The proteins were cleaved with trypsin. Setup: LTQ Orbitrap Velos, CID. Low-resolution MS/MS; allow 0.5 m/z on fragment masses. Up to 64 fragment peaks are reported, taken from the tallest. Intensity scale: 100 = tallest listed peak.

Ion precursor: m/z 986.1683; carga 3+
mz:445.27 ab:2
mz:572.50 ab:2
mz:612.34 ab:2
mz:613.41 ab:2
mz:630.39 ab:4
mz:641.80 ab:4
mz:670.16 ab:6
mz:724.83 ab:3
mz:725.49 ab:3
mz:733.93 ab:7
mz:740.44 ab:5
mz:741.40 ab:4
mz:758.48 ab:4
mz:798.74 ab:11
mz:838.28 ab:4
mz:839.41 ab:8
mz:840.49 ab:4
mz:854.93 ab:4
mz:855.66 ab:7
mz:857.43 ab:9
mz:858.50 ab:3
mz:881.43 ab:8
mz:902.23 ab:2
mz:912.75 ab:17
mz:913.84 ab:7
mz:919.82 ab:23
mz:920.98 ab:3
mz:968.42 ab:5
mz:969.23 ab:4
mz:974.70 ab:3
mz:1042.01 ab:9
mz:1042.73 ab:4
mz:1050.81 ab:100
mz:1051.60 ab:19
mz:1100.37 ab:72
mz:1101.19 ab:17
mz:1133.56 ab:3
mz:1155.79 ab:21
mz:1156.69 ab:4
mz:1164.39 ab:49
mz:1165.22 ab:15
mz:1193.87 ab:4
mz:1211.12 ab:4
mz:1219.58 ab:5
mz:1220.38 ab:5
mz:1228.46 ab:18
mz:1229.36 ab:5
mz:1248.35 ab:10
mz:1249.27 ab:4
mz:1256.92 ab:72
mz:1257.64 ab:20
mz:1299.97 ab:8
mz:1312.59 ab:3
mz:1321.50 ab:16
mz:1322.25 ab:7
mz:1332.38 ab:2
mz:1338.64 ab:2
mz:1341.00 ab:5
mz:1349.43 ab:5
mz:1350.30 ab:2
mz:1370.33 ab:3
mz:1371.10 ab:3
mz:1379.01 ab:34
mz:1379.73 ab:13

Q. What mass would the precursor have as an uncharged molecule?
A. 2955.483 Da, from (m/z − 1.00728) × 3.

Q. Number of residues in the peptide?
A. 27 residues.

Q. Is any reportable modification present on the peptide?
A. None.

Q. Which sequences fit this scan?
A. SLDEGQQVEFDIEQGPKGEQAVNVVKL
Conf.: very high

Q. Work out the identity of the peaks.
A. 445.27 (b4) | 572.50 (y5) | 612.34 (b6-H2O) | 630.39 (b6) | 670.16 (y13 2+) | 758.48 (b7) | 798.74 (y15 2+) | 839.41 (b8-H2O) | 840.49 (b8-H2O isotope) | 854.93 (y16 2+) | 857.43 (b8) | 858.50 (b8 isotope) | 881.43 (y24 3+) | 912.75 (y17 2+) | 919.82 (y25 3+) | 968.42 (b9-H2O) | 969.23 (b9-H2O isotope) | 1042.01 (y19-NH3 2+ or y19-H2O 2+) | 1050.81 (y19 2+) | 1100.37 (y20 2+) | 1133.56 (b10) | 1164.39 (y21 2+) | 1228.46 (y22 2+) | 1248.35 (b11 or y23-NH3 2+) | 1256.92 (y23 2+) | 1321.50 (y24 2+) | 1338.64 (y13) | 1379.01 (y25 2+)

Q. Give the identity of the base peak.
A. Ion: y19 2+. m/z: 1050.81. Corresponds to the last 19 residues (EFDIEQGPKGEQAVNVVKL), charge 2+.